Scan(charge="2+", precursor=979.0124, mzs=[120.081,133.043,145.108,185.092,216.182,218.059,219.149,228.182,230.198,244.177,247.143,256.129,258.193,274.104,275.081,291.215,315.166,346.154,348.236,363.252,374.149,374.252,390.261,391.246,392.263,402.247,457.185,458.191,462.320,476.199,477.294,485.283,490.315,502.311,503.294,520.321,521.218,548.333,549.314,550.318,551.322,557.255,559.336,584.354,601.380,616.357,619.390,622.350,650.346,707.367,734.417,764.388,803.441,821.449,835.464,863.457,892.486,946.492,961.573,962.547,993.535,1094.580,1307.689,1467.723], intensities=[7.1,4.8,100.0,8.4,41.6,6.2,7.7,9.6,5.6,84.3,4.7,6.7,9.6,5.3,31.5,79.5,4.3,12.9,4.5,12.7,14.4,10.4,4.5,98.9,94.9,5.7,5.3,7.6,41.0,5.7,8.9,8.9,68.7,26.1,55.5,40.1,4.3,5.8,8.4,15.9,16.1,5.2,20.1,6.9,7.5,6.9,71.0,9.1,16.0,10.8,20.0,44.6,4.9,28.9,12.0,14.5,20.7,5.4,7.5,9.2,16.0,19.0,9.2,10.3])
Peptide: (itraq4)-VFVC(cam)GGVTTASDVQTK(itraq4), 0.90
PTMs: an iTRAQ 4-plex tag on the N-terminus, carbamidomethylation on C4 and an iTRAQ 4-plex tag on K16; Chemical formula: C79[13C]6H141N21[15N]2O27S; Calculated mass: 1956.0230 Da; Precursor mass error: -6.5 ppm; Backbone bonds with an ion: 15 of 15; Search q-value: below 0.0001; Protein: Calicin (Ccin, Q8CDE2); Taxon: Mus musculus; Observed mass: 1956.010 Da; Order not shown by the fragments: none
Assignments: 120.081 -> immonium F; 133.043 -> immonium C(cam); 145.108 -> tag ion; 216.182 -> a1; 218.059 -> internal C(cam)G; 219.149 -> internal FV-CO; 244.177 -> b1; 247.143 -> internal FV; 274.104 -> internal ASD; 275.081 -> internal C(cam)GG; 291.215 -> y1; 315.166 -> internal GGVT; 363.252 -> a2; 374.149 -> internal VC(cam)GG; 374.252 -> y2-H2O; 391.246 -> b2; 392.263 -> y2; 462.320 -> a3; 490.315 -> b3; 502.311 -> y3-H2O; 503.294 -> y3-NH3; 520.321 -> y3; 601.380 -> y4-H2O; 619.390 -> y4; 622.350 -> a4; 650.346 -> b4; 707.367 -> b5; 734.417 -> y5; 764.388 -> b6; 803.441 -> y6-H2O; 821.449 -> y6; 835.464 -> a7; 863.457 -> b7; 892.486 -> y7; 946.492 -> b8-H2O; 993.535 -> y8; 1094.580 -> y9; 1307.689 -> y12; 1467.723 -> y13

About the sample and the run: The biological material was derived from Mus musculus. Recorded for this sample: material: sperm; itraq mix: Cmtm4 knockout and wild type. Digestion was done with trypsin. Mass spectrometer used: Q Exactive.